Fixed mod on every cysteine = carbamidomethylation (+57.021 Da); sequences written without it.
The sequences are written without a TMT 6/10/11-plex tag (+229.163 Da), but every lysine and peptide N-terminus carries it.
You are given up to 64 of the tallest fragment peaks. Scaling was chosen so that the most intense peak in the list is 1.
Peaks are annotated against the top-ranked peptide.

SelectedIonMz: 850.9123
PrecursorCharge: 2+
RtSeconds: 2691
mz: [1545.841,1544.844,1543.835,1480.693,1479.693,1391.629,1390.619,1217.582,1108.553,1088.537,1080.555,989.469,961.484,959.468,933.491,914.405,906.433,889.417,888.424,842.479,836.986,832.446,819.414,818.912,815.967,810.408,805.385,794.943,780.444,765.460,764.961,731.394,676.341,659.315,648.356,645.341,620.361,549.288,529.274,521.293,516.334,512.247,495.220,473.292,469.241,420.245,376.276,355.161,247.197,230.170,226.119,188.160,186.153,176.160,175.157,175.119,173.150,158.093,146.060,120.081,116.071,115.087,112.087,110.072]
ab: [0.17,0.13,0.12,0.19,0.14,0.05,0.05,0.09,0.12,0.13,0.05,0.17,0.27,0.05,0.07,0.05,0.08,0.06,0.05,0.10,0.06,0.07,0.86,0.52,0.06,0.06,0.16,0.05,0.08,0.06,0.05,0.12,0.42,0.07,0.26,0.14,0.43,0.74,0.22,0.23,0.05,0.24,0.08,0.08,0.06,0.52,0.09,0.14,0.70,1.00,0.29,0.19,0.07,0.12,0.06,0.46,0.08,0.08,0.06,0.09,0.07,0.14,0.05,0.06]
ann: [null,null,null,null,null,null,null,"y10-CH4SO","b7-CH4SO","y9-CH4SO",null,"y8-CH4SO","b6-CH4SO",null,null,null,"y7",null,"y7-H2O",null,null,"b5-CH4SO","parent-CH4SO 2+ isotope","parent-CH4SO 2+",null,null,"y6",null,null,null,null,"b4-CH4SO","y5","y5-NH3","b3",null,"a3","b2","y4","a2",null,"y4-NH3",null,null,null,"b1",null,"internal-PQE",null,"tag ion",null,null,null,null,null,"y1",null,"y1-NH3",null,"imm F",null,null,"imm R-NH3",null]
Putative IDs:
- W(+3.99)EVM(+15.99)TEFPQER (90%)
Modified residues: oxidation to kynurenine on W1 and oxidation on M4 | Chemical formula: C72[13C]4H114N17[15N]O24S | Precursor mass error: +1.3 ppm | Explained intensity: 66% | Cleavages seen: 8 of 10 | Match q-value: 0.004 | Taxon: Mus musculus | Order taken from the database: P8-E10

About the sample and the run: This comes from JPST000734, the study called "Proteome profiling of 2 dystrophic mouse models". Derived from Mus musculus. Experimental condition: strain: C57BL/6 background; material: tibialis anterior muscle; health: mixed: healthy and Duchenne muscular dystrophy models; time: 16 weeks of age; multiplexed genotypes: wild type, mdx, mdx52 (3 mice each); fraction: IEF fraction 33. Digestion was done with trypsin. Fragmentation by HCD; spectra measured on Q Exactive.